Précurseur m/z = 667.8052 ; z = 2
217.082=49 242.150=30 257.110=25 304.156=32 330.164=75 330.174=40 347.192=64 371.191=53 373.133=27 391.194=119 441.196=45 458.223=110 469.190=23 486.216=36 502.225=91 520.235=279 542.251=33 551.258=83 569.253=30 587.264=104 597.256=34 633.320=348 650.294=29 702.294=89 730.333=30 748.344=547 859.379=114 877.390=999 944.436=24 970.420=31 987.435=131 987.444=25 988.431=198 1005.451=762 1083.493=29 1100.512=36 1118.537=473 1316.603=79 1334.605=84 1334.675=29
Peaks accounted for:
y2 +ER 304.156
y3 +S 391.194
y4 +E 520.235
y5 +L 633.320
y6 +D 748.344
y7 +E 877.390
y8 +Q 1005.451
y9 +L 1118.537
b2 +SE 217.082
b3 +L 330.164
b4 +Q 458.223
b5 +E 587.264
b6 +D 702.294
b8 +LE 944.436
y4-H2O 502.225
y6-H2O 730.333
y7-H2O 859.379
y8-H2O 987.435
y8-NH3 988.431
y9-H2O 1100.512
y9-NH3(2+) 551.258
b4-NH3 441.196
b5-H2O 569.253
precursor 1334.605
internal-LQ 242.150
internal-ELQ 371.191
internal-QED 373.133
internal-LQED 486.216
Proposed peptides:
#1 SELQEDLESER | confident
Modifications: none; Elemental formula: C53H87N15O25; Calculated monoisotopic mass: 1333.5998 Da; Precursor error: -2.9 ppm; Bond coverage: 8 of 10; Protein: Myosin-9 (Myh9, Q8VDD5); Taxon: Mus musculus; Measured neutral mass: 1333.596 Da; Peptide ends: one end was not made by the enzyme; Order not fixed by the main ion series: S1-E2, E10-R11

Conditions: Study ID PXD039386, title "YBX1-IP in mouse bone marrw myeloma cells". The biological source of the sample is Mus musculus. Conditions of this sample: material: bone marrow myeloma cells; treatment: immunoprecipitation with anti-YBX1 antibody; extract: YBX1 immunoprecipitate, in-gel trypsin digest. Enzymatic digestion was performed using trypsin. Acquisition: CID on Q Exactive HF.